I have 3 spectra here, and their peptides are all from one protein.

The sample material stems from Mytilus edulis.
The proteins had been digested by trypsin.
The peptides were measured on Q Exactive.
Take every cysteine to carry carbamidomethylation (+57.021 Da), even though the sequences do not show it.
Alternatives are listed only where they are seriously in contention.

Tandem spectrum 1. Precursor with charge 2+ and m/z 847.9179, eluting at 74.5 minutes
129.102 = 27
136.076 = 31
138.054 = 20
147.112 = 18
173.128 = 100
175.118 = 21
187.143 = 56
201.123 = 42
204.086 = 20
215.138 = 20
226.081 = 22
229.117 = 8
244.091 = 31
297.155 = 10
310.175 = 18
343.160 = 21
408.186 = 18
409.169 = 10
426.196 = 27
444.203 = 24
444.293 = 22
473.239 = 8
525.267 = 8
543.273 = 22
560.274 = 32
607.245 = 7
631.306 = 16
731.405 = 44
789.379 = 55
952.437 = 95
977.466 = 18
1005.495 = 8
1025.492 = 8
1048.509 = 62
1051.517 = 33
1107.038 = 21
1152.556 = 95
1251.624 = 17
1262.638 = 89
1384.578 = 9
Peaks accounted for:
- y1, 147.112
- y2, 310.175
- y3, 473.239
- y4, 560.274
- y5, 631.306
- y7, 789.379
- y8, 952.437
- y9, 1051.517
- y10, 1152.556
- y11, 1251.624
- b2, 201.123
- b4, 444.203
- b5, 543.273
- y1-H2O, 129.102
- b4-H2O, 426.196
- b5-H2O, 525.267
- a2, 173.128
- internal EN-H2O, 226.081
- internal VE, 229.117
- internal EN, 244.091
- internal VEN, 343.160
- imm. Y, 136.076
Potential peptides:
1. TVENVTVYGTASYYK [0.99]

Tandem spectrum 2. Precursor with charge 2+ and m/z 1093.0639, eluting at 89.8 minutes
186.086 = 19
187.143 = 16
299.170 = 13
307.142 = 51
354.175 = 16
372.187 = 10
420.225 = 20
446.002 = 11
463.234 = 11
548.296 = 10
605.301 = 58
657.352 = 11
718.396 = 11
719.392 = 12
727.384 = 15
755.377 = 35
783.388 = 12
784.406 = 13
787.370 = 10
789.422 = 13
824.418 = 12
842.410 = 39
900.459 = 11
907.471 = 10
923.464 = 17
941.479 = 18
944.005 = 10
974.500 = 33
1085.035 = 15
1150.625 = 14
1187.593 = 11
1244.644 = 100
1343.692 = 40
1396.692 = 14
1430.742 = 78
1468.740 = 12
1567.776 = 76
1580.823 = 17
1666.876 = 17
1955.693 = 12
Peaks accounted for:
- y2, 307.142
- y3, 420.225
- y4, 548.296
- y5, 605.301
- y6, 718.396
- y7, 789.422
- y9, 974.500
- y12, 1187.593
- y13, 1244.644
- y14, 1343.692
- y15, 1430.742
- y16, 1567.776
- y16 2+, 784.406
- y17, 1666.876
- y18 2+, 907.471
- b2, 186.086
- b4, 372.187
- b7, 755.377
- b8, 842.410
- b9, 941.479
- b15, 1396.692
- b17, 1580.823
- y8-NH3, 900.459
- b4-H2O, 354.175
- b8-H2O, 824.418
- b9-H2O, 923.464
- a7, 727.384
- internal LGQ, 299.170
Potential peptides:
1. GQSVFVHSVGGGVGQALGQLCK [0.99]

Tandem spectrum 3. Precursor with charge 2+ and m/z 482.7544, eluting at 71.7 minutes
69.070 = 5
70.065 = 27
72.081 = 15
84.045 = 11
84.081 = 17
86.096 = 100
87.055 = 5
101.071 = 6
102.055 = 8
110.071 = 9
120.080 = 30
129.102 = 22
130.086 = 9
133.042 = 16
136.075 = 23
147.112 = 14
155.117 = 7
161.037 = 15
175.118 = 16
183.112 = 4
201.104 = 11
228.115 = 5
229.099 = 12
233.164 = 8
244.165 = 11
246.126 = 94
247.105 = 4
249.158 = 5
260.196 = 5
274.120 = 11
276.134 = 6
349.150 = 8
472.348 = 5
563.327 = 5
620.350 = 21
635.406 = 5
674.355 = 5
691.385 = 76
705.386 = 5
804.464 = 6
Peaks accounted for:
- y1, 175.118
- y4, 563.327
- y5, 620.350
- y6, 691.385
- y7, 804.464
- b2, 274.120
- y6-NH3, 674.355
- a1, 133.042
- a2, 246.126
- internal FQ, 276.134
- imm. Q-NH3, 84.045
- imm. L/I, 86.096
- imm. Q, 101.071
- imm. F, 120.080
Potential peptides:
1. CIAGFQLR [0.99]

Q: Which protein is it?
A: Synaptic vesicle membrane protein VAT-1,Synaptic vesicle membrane protein VAT-1 homolog-like,Synaptic vesicle membrane protein VAT-1 homolog (MEDL_63081, A0A8S3VCN7).

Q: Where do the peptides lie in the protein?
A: GQSVFVHSVGGGVGQALGQLCK (96-117), TVENVTVYGTASYYK (118-132), CIAGFQLR (227-234).

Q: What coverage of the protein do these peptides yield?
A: 45/332 residues (14%).